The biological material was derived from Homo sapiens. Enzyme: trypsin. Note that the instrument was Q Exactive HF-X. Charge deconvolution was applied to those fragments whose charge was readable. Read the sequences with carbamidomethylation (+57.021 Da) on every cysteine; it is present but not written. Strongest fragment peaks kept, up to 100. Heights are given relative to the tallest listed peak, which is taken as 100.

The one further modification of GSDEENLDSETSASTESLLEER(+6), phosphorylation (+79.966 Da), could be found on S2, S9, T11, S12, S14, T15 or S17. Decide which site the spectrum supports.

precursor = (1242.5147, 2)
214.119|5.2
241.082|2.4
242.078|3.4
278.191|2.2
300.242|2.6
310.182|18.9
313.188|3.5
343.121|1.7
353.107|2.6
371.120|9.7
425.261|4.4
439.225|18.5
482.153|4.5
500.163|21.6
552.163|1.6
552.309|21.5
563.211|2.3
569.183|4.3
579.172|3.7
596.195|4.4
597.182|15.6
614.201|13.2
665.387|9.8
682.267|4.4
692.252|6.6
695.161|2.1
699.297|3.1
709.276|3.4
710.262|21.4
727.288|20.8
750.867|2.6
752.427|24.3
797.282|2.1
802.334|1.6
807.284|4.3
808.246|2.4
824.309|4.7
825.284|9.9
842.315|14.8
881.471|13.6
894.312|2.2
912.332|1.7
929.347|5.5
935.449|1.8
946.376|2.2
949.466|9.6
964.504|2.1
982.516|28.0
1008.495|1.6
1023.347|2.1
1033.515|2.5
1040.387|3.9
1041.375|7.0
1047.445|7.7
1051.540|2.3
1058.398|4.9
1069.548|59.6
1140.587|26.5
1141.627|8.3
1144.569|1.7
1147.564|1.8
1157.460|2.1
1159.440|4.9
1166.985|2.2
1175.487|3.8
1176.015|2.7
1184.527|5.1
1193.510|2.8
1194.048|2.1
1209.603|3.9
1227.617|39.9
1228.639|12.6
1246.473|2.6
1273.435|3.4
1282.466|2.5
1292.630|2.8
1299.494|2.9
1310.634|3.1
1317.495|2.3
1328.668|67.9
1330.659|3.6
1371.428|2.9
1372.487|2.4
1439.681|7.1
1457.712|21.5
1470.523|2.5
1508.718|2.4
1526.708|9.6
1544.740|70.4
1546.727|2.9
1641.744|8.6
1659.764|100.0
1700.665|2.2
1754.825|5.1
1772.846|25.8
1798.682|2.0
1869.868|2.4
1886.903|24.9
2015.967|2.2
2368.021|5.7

Agreement with y14+ at 1544.740, y15+ at 1659.764 and y16+ at 1772.846 is found for S2 but not for S9. y12+ at 1328.668, y14+ at 1544.740 and y15+ at 1659.764 can be explained by S2 but not by T11. The evidence from y12+ at 1328.668, y14+ at 1544.740 and y15+ at 1659.764 fits S2 and not S12. The modification lies on S2, hence GS(ph)DEENLDSETSASTESLLEER(+6).

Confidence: confident
Fragment matches: 242.078 (b3-H3PO4+); 310.182 (y2+); 371.120 (b4-H3PO4+); 439.225 (y3+); 500.163 (b5-H3PO4+); 552.309 (y4+); 614.201 (b6-H3PO4+); 665.387 (y5+); 695.161 (b6-NH3+); 727.288 (b7-H3PO4+); 752.427 (y6+); 808.246 (b7-NH3+); 842.315 (b8-H3PO4+); 881.471 (y7+); 929.347 (b9-H3PO4+); 935.449 (y17-NH3++); 964.504 (y8-H2O+); 982.516 (y8+); 1051.540 (y9-H2O+); 1058.398 (b10-H3PO4+); 1069.548 (y9+); 1140.587 (y10+); 1159.440 (b11-H3PO4+); 1209.603 (y11-H2O+); 1227.617 (y11+); 1246.473 (b12-H3PO4+); 1317.495 (b13-H3PO4+); 1328.668 (y12+); 1439.681 (y13-H2O+); 1457.712 (y13+); 1544.740 (y14+); 1641.744 (y15-H2O+); 1659.764 (y15+); 1754.825 (y16-H2O+); 1772.846 (y16+); 1869.868 (y17-NH3+); 1886.903 (y17+)